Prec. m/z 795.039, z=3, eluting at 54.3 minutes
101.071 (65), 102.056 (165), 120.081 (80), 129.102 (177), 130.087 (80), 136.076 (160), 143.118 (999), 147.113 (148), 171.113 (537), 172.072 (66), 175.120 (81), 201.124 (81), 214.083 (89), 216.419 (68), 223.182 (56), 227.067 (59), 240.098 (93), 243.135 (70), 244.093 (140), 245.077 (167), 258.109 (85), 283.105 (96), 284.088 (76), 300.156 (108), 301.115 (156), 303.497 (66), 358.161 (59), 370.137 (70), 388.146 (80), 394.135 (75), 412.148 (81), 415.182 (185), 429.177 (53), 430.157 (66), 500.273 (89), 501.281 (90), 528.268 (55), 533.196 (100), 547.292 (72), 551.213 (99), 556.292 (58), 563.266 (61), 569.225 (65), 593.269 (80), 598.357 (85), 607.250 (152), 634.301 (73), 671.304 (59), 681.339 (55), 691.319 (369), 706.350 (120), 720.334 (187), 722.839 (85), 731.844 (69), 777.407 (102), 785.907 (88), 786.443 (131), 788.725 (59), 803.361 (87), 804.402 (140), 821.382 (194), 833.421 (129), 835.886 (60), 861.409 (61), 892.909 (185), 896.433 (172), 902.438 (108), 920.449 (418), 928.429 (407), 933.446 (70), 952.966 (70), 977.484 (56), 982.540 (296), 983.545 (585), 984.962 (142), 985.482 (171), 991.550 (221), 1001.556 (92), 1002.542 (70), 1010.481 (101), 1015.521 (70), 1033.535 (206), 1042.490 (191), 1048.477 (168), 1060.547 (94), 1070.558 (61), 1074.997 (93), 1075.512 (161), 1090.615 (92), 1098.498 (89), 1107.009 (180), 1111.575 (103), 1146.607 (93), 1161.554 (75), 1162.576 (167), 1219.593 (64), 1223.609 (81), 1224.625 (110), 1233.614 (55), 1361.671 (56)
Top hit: GIEDIANM(+15.99)YHYNIILC(+57.02)NADK
Assignment confidence: 90%
Other candidates: none close
Modifications: oxidation on M8 and carbamidomethylation on C16
Formula: C103H159N27O34S2
Bonds covered: 12 of 19
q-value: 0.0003
Neutral mass: 2382.095 Da
Order taken from the database: G1-I2, M8-H10, N12-I13, C16-D19
Assignments: 147.11 [y1 +K], 607.25 [y5], 720.33 [y6 +L], 833.42 [y7 +I], 1060.55 [y9 +NI], 1223.61 [y10 +Y], 835.89 [y13(2+) +M(+15.99)YH], 892.91 [y14(2+) +N], 928.43 [y15(2+) +A], 984.96 [y16(2+) +I], 1042.49 [y17(2+) +D], 1107.01 [y18(2+) +E], 171.11 [b2 +GI], 300.16 [b3 +E], 415.18 [b4 +D], 528.27 [b5 +I], 129.10 [y1-H2O], 130.09 [y1-NH3], 896.43 [y15-CH4SO(2+)], 952.97 [y16-CH4SO(2+)], 1010.48 [y17-CH4SO(2+)], 1098.50 [y18-NH3(2+)], 143.12 [a2], 500.27 [a5], 301.12 [internal NAD], 358.16 [internal IED], 102.06 [immonium E], 136.08 [immonium Y]

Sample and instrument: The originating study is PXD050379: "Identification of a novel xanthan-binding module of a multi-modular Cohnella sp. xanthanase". The sample is from Cohnella sp. A xanthan-degrading Cohnella sp. isolate from spoiled food thickener was grown on LB, glucose mineral medium or xanthan mineral medium. Culture supernatant secretomes (three biological replicates per medium) were compared by label-free proteomics to find xanthan-induced enzymes, leading to the xanthanase CspXan9 and its novel CBM66 xanthan-binding module. Conditions of this sample: strain: 56 VKM B-36720; genome: JAZDQE000000000; material: culture supernatant (secretome); extract: in-gel tryptic digest. Peptides were generated by digestion with trypsin. Instrument: Q Exactive HF; fragmentation: HCD.